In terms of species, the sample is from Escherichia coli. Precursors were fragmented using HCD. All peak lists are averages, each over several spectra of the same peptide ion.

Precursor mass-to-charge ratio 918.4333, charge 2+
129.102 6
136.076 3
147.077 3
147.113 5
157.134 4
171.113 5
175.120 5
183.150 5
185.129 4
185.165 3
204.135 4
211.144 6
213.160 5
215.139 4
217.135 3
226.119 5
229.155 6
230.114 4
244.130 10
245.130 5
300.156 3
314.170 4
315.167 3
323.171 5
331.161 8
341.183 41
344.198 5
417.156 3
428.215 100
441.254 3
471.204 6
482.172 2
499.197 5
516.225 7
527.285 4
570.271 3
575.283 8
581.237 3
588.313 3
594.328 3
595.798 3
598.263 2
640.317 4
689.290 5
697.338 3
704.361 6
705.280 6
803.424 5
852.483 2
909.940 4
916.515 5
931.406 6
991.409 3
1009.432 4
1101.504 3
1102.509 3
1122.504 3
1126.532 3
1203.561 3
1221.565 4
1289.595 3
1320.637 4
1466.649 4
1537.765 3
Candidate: MGNNVVVLGTQW(diox)GDEGK
Confidence: fairly high, 90%
Calculated monoisotopic mass: 1834.8520 Da
Intensity explained: 16%
Backbone bonds with an ion: 7 of 16
Source protein: Adenylosuccinate synthetase (purA, P0A7D4)
Residues whose order the peaks leave open: M1-N4, G9-E15
Peak identities: {"y(1)-H2O": 129.102, "y(1)": 147.113, "y(2)": 204.135, "y(3)-H2O": 315.167, "b(4)": 417.156, "b(5)-NH3": 499.197, "b(5)": 516.225, "b(6)-NH3": 598.263, "b(7)-NH3": 697.338, "y(6)-H2O": 705.280, "y(9)-H2O": 991.409, "y(9)": 1009.432, "y(10)": 1122.504, "y(11)-H2O": 1203.561, "y(11)": 1221.565, "y(12)": 1320.637}